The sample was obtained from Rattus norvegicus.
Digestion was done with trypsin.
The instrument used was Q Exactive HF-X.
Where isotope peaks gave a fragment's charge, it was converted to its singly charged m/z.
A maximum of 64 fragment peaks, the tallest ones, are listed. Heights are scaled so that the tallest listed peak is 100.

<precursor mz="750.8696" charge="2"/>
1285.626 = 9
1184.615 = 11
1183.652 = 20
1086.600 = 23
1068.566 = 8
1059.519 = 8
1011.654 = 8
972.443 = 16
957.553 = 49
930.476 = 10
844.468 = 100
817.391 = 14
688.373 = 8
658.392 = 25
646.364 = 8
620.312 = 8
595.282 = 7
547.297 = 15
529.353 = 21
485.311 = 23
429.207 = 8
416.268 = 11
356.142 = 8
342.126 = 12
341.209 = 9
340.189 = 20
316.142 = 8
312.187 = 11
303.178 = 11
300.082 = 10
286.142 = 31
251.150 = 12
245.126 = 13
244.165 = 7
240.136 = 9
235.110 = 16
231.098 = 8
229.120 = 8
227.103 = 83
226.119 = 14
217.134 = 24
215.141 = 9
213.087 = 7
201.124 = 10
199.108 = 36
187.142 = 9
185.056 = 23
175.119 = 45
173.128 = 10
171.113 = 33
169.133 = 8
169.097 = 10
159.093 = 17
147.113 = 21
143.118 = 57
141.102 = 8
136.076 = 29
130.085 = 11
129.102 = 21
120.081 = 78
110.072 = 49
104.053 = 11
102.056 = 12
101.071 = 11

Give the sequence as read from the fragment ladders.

In neutral form, the 2+ precursor at m/z 750.8696 has a mass of 1499.725 Da.

Start at 19.018 (water plus a proton) and follow the y series from the C-terminus:
y1 175.119: +156.101 = R
y2 303.178: +128.059 = Q
y3 416.268: +113.090 = L/I
y4 529.353: +113.085 = L/I
y5 658.392: +129.039 = E
y6 844.468: +186.076 = W
y7 957.553: +113.085 = L/I
y8 1086.600: +129.047 = E
y9 1183.652: +97.052 = P
Subtract the last y ion from the whole peptide (MH+): 317.08 = a gap of unknown composition

From these steps alone: [317.08]PELWELLQR. Leu and Ile weigh the same, so both are written L.

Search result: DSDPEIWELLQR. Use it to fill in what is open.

317.08 = DSD (calculated 317.086)
Calculated mass 1499.726 Da; observed 1499.725 Da.

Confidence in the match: 0.99
Assignments:
- 101.071: imm Q
- 102.056: imm E
- 159.093: imm W
- 175.119: y1
- 185.056: b2-H2O
- 300.082: b3-H2O
- 303.178: y2
- 340.189: int. PEI
- 416.268: y3
- 529.353: y4
- 658.392: y5
- 844.468: y6
- 957.553: y7
- 1086.600: y8
- 1183.652: y9